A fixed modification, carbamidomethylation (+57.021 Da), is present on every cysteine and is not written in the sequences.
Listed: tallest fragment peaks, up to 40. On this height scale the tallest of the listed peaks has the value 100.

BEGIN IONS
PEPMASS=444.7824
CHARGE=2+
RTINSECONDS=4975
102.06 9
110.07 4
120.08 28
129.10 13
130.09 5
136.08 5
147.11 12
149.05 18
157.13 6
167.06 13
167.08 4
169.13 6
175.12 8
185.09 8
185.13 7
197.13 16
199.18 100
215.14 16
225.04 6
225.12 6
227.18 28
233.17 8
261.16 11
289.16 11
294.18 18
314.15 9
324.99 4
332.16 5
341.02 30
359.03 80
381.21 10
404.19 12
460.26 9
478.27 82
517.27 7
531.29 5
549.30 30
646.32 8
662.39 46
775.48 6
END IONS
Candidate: LIIAPSFK
Conf.: secure, 99%
Not ruled out: n/a
Mods: none
Molecular formula: C44H73N9O10
Error: +2.5 ppm
Explained intensity: 59%
Cleavages seen: 7 of 7
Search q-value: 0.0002
Neutral mass: 887.550 Da
Order not shown by the fragments: none
Ions assigned: Imm-F (120.08); y1-H2O (129.10); y1-NH3 (130.09); y1 (147.11); int. IA-CO (157.13); int. PS-H2O (167.08); int. PS (185.09); int. IA (185.13); a2 (199.18); b2 (227.18); y2 (294.18); y3 (381.21); y4-H2O (460.26); y4 (478.27); y5-H2O (531.29); y5 (549.30); y6 (662.39); y7 (775.48)

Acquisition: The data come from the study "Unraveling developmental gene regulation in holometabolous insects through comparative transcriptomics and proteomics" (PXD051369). In terms of species, the sample is from Bombyx mori. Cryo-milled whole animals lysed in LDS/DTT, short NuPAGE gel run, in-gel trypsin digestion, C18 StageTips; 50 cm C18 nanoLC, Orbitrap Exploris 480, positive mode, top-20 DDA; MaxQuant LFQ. Experimental condition: material: whole animal; time: egg, freshly laid (white); stage: egg. Digestion was done with trypsin. Setup: Orbitrap Exploris 480, HCD.